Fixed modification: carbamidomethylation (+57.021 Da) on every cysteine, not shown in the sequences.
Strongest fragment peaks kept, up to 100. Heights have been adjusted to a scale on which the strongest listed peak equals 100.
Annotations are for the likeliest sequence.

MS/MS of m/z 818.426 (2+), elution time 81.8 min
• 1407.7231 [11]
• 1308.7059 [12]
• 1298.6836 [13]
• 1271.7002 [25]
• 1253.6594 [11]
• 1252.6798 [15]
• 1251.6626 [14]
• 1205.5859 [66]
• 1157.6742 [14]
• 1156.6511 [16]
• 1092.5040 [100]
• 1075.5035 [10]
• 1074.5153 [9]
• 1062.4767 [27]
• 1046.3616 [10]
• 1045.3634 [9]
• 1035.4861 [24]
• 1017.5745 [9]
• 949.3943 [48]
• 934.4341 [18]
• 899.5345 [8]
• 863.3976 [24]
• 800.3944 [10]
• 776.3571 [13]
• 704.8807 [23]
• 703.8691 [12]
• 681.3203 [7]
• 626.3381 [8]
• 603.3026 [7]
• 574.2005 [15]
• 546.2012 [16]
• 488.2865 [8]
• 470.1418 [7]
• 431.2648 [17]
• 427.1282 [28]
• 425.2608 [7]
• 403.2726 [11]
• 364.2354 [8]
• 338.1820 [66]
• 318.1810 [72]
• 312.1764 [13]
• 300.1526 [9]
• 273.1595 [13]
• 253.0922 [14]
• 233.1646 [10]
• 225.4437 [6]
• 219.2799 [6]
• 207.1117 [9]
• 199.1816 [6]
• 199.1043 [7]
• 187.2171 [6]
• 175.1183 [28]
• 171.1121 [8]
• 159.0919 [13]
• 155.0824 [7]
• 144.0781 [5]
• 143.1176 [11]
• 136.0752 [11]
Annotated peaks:
- y10, 1092.5040
- b3, 318.1810
- y2, 338.1820
- y11, 1205.5859
- y1, 175.1183
- y7, 863.3976
- y9, 1035.4861
- y8, 934.4341
- b4, 431.2648
- b13, 1298.6836
- imm. Y, 136.0752
- a4, 403.2726
- a2, 143.1176
- b2, 171.1121
- y11++, 603.3026
Proposed sequence: GLFILGTASHSVDYR
Est. probability: 99%
Could also be: none close
Chemical formula: C74H114N20O22
Matched intensity: 47%
Protein match: FAD-dependent oxidoreductase domain-containing protein 2 (FOXRED2, Q8IWF2)
Residues: 378-392
Neutral mass: 1634.837 Da
Order not fixed by the main ion series: G1-L2, S9-D13

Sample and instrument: Species: Homo sapiens. The proteins were cleaved with trypsin. Instrument of acquisition: Orbitrap Fusion Lumos.